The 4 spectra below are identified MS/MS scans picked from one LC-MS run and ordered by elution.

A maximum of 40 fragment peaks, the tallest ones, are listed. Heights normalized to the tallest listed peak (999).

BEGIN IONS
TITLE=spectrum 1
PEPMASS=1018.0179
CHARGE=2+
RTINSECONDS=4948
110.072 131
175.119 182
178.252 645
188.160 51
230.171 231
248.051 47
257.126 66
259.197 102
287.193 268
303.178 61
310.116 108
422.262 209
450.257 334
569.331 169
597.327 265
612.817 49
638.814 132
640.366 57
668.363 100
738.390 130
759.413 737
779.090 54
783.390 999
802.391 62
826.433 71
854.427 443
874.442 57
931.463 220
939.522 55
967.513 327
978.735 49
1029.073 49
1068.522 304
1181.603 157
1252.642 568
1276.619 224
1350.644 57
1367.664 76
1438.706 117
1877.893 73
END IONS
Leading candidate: [TMT6plex]-GYFADALHGDLSQQQR
Match probability: 99%
Annotation: 175.119 y1, 303.178 y2, 759.413 y6, 874.442 y7, 931.463 y8, 1068.522 y9, 1181.603 y10, 1252.642 y11, 1367.664 y12, 1438.706 y13, 287.193 b1, 450.257 b2, 597.327 b3, 668.363 b4, 783.390 b5, 854.427 b6, 967.513 b7, 1276.619 b10, 638.814 b10++, 1350.644 y12-NH3, 259.197 a1, 422.262 a2, 569.331 a3, 640.366 a4, 826.433 a6, 939.522 a7, 257.126 internal QQ, 310.116 internal HGD, 110.072 immonium H, 230.171 cleaved tag

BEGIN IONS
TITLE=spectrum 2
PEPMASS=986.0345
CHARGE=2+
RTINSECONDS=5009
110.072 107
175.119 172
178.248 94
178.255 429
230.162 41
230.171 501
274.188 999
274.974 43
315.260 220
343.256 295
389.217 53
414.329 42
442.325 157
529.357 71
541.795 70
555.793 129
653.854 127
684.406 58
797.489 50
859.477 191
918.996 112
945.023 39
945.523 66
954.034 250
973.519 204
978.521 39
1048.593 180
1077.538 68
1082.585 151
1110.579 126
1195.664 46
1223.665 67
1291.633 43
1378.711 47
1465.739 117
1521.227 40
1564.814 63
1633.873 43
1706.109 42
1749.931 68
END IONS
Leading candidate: [TMT6plex]-IVSGGTDNHLM[Oxidation]LVDVR
Match probability: 99%
Annotation: 175.119 y1, 274.188 y2, 389.217 y3, 343.256 b1, 442.325 b2, 529.357 b3, 859.477 b7, 973.519 b8, 1110.579 b9, 555.793 b9++, 1223.665 b10, 684.406 y6-CH4SO, 797.489 y7-CH4SO, 1048.593 y9-CH4SO, 1378.711 y13-CH4SO, 1465.739 y14-CH4SO, 1564.814 y15-CH4SO, 1633.873 b14-CH4SO, 315.260 a1, 414.329 a2, 945.523 a8, 1082.585 a9, 1195.664 a10, 954.034 p-CH4SO++, 110.072 immonium H, 230.171 cleaved tag

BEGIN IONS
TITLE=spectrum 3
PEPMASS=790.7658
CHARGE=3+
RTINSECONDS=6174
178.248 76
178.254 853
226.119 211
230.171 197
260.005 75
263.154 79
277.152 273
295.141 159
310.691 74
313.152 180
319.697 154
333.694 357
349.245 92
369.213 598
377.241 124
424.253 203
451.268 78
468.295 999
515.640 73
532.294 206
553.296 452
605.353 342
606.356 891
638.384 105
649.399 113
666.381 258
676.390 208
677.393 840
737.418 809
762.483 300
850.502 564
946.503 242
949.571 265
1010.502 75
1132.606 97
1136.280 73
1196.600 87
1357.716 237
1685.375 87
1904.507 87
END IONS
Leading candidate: [TMT6plex]-GHEIALVPQSVSYLDPLM[Oxidation]R
Match probability: 99%
Annotation: 532.294 y4, 1010.502 y8, 1196.600 y10, 424.253 b2, 553.296 b3, 277.152 b3++, 666.381 b4, 333.694 b4++, 737.418 b5, 369.213 b5++, 850.502 b6, 949.571 b7, 468.295 y4-CH4SO, 946.503 y8-CH4SO, 1132.606 y10-CH4SO, 1357.716 y12-CH4SO, 638.384 a4, 295.141 internal PQS-H2O, 313.152 internal PQS, 230.171 cleaved tag

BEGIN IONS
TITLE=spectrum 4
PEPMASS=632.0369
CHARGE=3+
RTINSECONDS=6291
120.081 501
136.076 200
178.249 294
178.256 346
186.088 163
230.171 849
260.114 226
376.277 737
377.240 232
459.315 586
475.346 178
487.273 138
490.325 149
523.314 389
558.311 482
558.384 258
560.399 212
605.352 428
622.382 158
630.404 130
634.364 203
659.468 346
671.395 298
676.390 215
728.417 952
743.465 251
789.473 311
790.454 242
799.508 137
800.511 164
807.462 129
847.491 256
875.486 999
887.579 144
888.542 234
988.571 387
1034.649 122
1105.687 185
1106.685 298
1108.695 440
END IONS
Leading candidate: [TMT6plex]-EQAIGFLVGQVM[Oxidation]K[TMT6plex]
Match probability: 99%
Annotation: 376.277 y1, 523.314 y2, 622.382 y3, 807.462 y5, 487.273 b2, 558.311 b3, 671.395 b4, 728.417 b5, 875.486 b6, 988.571 b7, 459.315 y2-CH4SO, 558.384 y3-CH4SO, 605.352 y3-NH3, 743.465 y5-CH4SO, 847.491 a6, 186.088 internal GQ, 120.081 immonium F, 230.171 cleaved tag

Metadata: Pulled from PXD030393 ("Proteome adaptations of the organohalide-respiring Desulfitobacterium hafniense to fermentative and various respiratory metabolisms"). The sample was taken from Desulfitobacterium hafniense DCB-2. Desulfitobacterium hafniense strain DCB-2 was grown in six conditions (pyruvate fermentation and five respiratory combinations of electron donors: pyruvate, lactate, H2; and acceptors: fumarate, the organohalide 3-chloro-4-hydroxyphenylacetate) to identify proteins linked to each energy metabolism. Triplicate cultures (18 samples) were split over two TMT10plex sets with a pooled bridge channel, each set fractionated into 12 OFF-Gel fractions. Conditions of this sample: strain: DCB-2; material: cells; extract: OFF-Gel peptide fraction; fraction: 04. Protein digestion was performed with trypsin. Fragment spectra were generated by HCD and measured on Orbitrap Fusion Lumos.